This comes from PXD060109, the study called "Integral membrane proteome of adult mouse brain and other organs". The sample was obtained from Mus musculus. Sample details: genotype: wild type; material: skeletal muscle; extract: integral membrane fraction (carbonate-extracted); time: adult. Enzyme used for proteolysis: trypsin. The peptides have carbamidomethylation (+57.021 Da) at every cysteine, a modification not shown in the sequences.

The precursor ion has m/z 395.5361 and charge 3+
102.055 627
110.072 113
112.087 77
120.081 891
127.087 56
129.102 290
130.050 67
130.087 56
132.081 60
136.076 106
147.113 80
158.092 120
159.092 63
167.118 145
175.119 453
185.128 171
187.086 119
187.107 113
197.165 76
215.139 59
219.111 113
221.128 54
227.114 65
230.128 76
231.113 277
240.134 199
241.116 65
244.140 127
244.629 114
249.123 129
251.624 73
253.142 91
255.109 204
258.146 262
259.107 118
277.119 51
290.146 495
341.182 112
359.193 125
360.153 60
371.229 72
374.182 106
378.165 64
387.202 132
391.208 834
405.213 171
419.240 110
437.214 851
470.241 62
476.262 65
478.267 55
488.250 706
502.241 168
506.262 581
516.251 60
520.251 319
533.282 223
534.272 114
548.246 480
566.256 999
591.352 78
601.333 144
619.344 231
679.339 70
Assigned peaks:
ion	m/z
y4	566.256
Imm-F	120.081
y3	437.214
b4-H2O	488.250
Imm-E	102.055
b4	506.262
y2	290.146
y4-H2O	548.246
y1	175.119
int FT-H2O	231.113
b2	258.146
b5	619.344
b2-H2O	240.134
b3	405.213
b5-H2O	601.333
b3-H2O	387.202
int FT	249.123
y1-NH3	158.092
int EF-H2O	259.107
b4-H2O 2+	244.629
y3 2+	219.111
a5	591.352
Imm-R-NH3	112.087
y5	679.339
b2-NH3	241.116
int EFT	378.165
int EFT-H2O	360.153
int TL	215.139
a4	478.267
int FT-CO	221.128
int EF	277.119
Best match: KEFTLEFS[Formyl]R - 90%
Monoisotopic mass: 1183.5873 Da; Mass error: -0.7 ppm; Matched intensity: 66%; Cleavages seen: 7 of 8; Neutral mass: 1183.586 Da; Stretches of unproven order: K1-E2